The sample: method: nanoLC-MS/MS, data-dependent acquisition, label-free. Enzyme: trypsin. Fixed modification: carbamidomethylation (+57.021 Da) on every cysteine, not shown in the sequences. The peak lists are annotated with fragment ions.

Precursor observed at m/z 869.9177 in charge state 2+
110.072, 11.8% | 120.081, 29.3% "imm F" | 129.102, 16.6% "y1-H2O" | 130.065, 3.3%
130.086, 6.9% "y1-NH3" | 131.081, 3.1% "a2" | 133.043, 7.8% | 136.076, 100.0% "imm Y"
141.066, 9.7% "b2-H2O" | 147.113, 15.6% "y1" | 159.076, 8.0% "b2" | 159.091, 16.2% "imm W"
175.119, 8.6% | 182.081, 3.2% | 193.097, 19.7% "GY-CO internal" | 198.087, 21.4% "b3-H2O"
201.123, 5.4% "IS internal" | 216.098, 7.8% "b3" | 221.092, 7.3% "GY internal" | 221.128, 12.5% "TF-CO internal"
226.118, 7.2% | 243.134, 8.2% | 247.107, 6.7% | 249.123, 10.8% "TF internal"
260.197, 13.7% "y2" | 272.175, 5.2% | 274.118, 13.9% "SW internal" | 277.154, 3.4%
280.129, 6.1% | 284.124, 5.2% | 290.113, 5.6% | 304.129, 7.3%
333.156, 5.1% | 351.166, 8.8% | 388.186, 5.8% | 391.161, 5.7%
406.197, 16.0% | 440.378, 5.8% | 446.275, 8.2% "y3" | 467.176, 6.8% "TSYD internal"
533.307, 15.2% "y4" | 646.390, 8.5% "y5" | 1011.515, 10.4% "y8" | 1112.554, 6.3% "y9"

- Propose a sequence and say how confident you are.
  1. ASGYTFTSYDISWIK (0.99)

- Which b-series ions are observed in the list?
  b2 and b3.

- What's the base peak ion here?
  m/z 136.076 is due to imm Y, that is, the immonium ion of tyrosine.

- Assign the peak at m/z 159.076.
  At m/z 159.076: b2, corresponding to the first 2 residues (AS), charge 1+.

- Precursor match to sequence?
  The error is -2.4 ppm, given a calculated m/z of 869.9198.